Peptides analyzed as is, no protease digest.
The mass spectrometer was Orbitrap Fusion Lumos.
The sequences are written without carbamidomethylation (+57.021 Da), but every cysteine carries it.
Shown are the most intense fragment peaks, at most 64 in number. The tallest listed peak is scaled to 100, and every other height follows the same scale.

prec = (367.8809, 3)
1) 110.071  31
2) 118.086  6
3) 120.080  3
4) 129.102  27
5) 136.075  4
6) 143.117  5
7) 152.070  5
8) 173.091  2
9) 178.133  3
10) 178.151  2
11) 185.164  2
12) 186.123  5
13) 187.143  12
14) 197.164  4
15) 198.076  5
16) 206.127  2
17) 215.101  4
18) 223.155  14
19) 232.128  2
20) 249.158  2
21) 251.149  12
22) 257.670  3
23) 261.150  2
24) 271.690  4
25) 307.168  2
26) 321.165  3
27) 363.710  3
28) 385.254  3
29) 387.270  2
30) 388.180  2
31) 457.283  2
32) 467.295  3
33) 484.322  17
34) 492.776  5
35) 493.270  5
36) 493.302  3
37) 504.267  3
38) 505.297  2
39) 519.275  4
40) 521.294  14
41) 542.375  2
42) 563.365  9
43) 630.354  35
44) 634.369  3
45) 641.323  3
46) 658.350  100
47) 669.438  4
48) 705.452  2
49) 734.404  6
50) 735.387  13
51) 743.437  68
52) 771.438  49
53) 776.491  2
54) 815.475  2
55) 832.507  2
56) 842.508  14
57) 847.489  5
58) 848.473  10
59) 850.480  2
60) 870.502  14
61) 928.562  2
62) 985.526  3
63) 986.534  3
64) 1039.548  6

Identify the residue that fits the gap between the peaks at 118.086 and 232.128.
Taking the difference yields 114.042, in agreement with asparagine (N), residue mass 114.043.

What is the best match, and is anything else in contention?
HLNRHLVNV
How sure: 99%

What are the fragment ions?
| m/z | ion |
|---|---|
| 658.350 | b5 |
| 743.437 | a6 |
| 771.438 | b6 |
| 630.354 | a5 |
| 110.071 | H immonium |
| 223.155 | a2 |
| 521.294 | b4 |
| 842.508 | a7 |
| 870.502 | b7 |
| 251.149 | b2 |
| 118.086 | y1 |
| 492.776 | b8++ |
| 215.101 | y2-NH3 |
| 641.323 | b5-NH3 |
| 504.267 | b4-NH3 |
| 321.165 | b5-NH3++ |
| 232.128 | y2 |
| 261.150 | b4++ |

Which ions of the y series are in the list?
y1 and y2.

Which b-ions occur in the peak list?
b2, b4, b5, b6, b7 and b8.

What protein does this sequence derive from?
RE1-silencing transcription factor (REST, Q13127, Homo sapiens), residues 1078 to 1086.

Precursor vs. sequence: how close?
Expected m/z 367.8807; deviation +0.5 ppm.